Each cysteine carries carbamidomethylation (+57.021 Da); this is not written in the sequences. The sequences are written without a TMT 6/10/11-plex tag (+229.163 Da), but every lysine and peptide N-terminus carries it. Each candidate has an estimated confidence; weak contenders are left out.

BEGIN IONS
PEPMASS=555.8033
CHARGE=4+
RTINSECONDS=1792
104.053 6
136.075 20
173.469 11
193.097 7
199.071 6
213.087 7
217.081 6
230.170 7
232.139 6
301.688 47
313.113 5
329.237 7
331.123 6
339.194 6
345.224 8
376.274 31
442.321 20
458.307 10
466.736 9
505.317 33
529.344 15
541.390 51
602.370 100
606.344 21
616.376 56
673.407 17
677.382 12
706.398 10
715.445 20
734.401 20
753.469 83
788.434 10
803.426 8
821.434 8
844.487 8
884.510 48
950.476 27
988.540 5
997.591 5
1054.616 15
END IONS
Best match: VIVPDMLGYGGTDAPEK
P(correct): 99%
Other contenders: n/a
Monoisotopic mass: 2219.1914 Da
Error: -3.3 ppm
Share of listed intensity explained: 66%
Taxon: Chaetomium thermophilum
Order not shown by the fragments: P4-D5, Y9-T12
Matched peaks: {"104.053": "imm M", "136.075": "imm Y", "199.071": "internal TD-H2O", "213.087": "internal PD", "217.081": "internal TD", "230.170": "tag ion", "301.688": "y3++", "329.237": "b1", "331.123": "internal GGTD", "376.274": "y1", "442.321": "b2", "505.317": "y2", "541.390": "b3", "602.370": "y3", "673.407": "y4", "753.469": "b5", "788.434": "y5", "884.510": "b6", "997.591": "b7", "1054.616": "b8"}

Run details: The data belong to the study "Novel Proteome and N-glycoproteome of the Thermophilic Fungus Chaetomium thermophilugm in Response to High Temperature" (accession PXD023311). Sampled organism(s): Thermochaetoides thermophila. The sample: strain: CGMCC 3.17990; material: mycelium; medium: CCM medium; time: 3 days growth; temperature: 30, 50 and 55 °C mixed in one TMT set; fraction: 1. Proteins were digested with trypsin. Peptides were fragmented with HCD and the spectra were recorded on Q Exactive Plus.